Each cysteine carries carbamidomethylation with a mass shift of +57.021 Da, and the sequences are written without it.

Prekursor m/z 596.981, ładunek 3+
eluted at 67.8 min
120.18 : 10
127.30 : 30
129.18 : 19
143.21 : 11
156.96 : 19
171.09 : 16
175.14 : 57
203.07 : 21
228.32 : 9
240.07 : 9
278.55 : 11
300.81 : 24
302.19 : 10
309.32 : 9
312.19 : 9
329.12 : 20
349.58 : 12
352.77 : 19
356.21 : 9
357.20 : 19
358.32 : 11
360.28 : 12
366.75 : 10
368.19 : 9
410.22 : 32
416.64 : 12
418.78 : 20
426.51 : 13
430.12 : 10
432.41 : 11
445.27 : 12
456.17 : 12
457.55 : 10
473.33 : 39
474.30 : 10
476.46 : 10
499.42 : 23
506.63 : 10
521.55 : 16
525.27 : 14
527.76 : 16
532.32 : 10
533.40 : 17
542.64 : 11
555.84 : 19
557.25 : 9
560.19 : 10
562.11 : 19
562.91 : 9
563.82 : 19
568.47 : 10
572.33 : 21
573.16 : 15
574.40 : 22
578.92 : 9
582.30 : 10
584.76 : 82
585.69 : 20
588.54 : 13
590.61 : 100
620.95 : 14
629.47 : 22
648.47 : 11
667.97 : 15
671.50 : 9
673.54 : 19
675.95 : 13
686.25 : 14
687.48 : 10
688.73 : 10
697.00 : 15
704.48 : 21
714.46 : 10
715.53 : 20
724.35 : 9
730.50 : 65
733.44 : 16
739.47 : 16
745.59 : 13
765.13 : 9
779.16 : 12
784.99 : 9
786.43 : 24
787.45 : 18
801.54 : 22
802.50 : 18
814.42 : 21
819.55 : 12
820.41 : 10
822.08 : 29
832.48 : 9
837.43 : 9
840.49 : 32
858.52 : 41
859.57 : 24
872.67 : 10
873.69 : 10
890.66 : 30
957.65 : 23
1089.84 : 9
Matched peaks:
175.14,y1
360.28,y3
473.33,y4
572.33,y5
673.54,y6
730.50,y7
801.54,y8
858.52,y9
957.65,y10
203.07,b2
733.44,b8
832.48,b9
715.53,b16^2
814.42,b9-H2O
474.30,y4 M+1
Possible identities:
- AMSSVEGAVVGAGTVLNAR - 0.99
PTMs: none | Molecular formula: C74H129N23O26S | Calculated mass: 1787.9200 Da | Intensity explained: 22% | Measured neutral mass: 1787.921 Da | Stretches of unproven order: A1-M2, S3-A8, N17-A18

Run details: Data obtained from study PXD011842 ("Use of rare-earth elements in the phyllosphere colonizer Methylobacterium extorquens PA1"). Sample from Methylorubrum extorquens PA1. Recorded for this sample: strain: PA1; material: bacterial cells; setting: in planta (Arabidopsis thaliana phyllosphere). Protein digestion was performed with trypsin. Peptides were fragmented with HCD and the spectra were recorded on Orbitrap Fusion. Fragments were measured at unit resolution, so match them within 0.5 m/z.